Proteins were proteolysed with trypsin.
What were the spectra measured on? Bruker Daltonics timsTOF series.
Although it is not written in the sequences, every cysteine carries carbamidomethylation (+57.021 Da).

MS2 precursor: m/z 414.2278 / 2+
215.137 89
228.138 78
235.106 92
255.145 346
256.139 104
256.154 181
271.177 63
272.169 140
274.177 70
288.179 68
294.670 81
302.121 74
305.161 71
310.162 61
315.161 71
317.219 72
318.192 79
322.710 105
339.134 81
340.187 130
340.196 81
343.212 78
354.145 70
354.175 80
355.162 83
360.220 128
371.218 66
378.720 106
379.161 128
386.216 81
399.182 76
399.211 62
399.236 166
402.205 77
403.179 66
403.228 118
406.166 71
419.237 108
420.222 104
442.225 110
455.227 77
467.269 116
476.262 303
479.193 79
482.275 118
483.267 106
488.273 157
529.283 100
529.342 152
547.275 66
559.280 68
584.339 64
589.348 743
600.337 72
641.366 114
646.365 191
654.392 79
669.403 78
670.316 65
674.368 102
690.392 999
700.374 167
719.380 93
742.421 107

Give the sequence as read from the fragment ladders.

Converting the precursor at m/z 414.2278 (2+) to neutral mass gives 826.441 Da.

Stepping through the y ions from the C-terminus, beginning from water plus a proton (19.018):
y2 272.169: +253.151 = tentatively P + R, order unknown
y3 419.237: +147.068 = F
y4 476.262: +57.025 = G
y5 589.348: +113.086 = L/I
y6 690.392: +101.044 = T
Intact peptide (MH+) less the final y ion: 137.06 = H

From these steps alone: HTLGF[gap 253.151]. Leu and Ile weigh the same, so both are written L.

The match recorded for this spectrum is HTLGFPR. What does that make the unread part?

PR accounts for the 253.151 gap (calc. 253.154).
Its calculated mass is 826.445 Da, and the precursor gives 826.441.

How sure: 0.99
Labelled peaks: y6 at 690.392, y5 at 589.348, y2-NH3 at 255.145, y4 at 476.262, y2 at 272.169, y3 at 419.237